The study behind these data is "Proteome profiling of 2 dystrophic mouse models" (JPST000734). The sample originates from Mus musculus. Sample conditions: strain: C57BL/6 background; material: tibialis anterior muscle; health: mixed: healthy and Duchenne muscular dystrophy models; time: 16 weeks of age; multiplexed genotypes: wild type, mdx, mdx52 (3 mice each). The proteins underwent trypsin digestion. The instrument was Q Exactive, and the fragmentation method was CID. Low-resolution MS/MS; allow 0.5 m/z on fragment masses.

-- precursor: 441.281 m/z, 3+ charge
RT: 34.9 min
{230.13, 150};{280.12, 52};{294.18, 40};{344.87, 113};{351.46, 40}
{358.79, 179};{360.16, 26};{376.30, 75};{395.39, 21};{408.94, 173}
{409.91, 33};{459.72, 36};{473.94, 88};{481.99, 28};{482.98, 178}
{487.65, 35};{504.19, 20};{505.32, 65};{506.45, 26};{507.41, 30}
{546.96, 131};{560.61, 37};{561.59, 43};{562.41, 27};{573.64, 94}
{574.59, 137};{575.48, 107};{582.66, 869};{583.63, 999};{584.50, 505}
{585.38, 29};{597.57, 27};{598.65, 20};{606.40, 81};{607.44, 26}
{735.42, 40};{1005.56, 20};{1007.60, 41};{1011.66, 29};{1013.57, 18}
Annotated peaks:
376.30 y1 +K[TMT6plex]
504.19 y2 +Q
505.32 b3 +[TMT6plex]-AFG
473.94 b7++
506.45 b3 M+1
Call: [TMT6plex]-AFGVITQK[TMT6plex]
ID confidence: 0.55
Next best: [TMT6plex]-FQISLQK[TMT6plex] (0.35)